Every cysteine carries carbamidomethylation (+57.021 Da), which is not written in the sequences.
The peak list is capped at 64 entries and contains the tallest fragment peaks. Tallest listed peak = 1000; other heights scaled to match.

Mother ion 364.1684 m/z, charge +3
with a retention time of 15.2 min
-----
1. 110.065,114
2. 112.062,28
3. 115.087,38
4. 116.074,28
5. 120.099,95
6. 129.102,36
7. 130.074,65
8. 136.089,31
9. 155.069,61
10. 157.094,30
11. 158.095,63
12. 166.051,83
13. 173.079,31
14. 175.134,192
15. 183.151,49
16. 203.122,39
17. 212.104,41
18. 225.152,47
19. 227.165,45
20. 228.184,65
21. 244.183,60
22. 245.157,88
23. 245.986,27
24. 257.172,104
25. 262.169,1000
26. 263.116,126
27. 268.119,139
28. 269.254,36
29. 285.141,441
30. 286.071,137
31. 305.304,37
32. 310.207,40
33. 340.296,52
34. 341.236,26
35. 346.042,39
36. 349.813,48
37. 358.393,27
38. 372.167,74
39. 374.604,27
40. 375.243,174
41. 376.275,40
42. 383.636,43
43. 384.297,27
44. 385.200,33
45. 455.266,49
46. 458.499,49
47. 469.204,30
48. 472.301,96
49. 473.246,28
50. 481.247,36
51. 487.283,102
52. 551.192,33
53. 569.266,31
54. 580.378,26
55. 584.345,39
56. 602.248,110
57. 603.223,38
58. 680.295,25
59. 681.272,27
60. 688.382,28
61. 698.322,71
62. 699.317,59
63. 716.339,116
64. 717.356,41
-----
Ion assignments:
158.095,y1-17
372.167,b3
Call: FHSDDNISR
Match probability: 0.60
Other contenders: none in contention

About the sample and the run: Experimental condition: run type: standard. The peptide ions were fragmented by HCD. No biological sample was used; the peptides were synthesised.